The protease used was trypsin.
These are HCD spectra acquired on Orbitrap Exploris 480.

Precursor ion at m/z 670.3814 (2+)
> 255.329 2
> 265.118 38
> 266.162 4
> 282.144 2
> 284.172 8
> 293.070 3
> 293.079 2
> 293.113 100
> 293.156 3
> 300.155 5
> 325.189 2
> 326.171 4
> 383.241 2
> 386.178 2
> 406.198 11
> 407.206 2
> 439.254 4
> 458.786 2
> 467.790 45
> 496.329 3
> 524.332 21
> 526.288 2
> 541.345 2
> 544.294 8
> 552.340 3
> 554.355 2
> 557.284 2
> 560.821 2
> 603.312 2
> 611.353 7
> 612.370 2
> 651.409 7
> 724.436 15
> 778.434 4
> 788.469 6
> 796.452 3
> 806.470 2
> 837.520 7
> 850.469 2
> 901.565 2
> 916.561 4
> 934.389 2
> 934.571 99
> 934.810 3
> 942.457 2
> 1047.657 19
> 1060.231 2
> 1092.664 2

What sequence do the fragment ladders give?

Precursor m/z 670.3814 at 2+ works out to 1338.748 Da neutral mass.

y series (read from the C-terminus; start 19.018, water plus a proton):
y2 284.172: +265.154 = a gap, perhaps H + K
y3 383.241: +99.069 = V
y4 496.329: +113.088 = L/I
y5 611.353: +115.024 = D
y6 724.436: +113.083 = L/I
y7 837.520: +113.084 = L/I
y8 934.571: +97.051 = P
y9 1047.657: +113.086 = L/I
Last y ion to whole peptide (MH+): 292.10 = a gap, perhaps E + Y

From the N-terminus, the b series, with one proton (1.007) as its origin:
b2 293.113: +292.106 = a gap, perhaps E + Y
b3 406.198: +113.085 = L/I

What the steps support is <292.106>LPLLDLV<265.154>; they leave the rest open. L is written for L/I.

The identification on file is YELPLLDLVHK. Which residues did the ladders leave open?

292.106 = YE (calculated 292.106)
265.154 = HK (calculated 265.154)
The peptide's calculated mass is 1338.755 Da.

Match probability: 99%
Annotated peaks: 284.172 y2 | 383.241 y3 | 496.329 y4 | 611.353 y5 | 724.436 y6 | 837.520 y7 | 934.571 y8 | 467.790 y8(2+) | 1047.657 y9 | 524.332 y9(2+) | 293.113 b2 | 406.198 b3 | 266.162 y2-H2O | 916.561 y8-H2O | 458.786 y8-H2O(2+) | 265.118 a2 | 439.254 PLLD internal | 552.340 PLLDL internal | 651.409 PLLDLV internal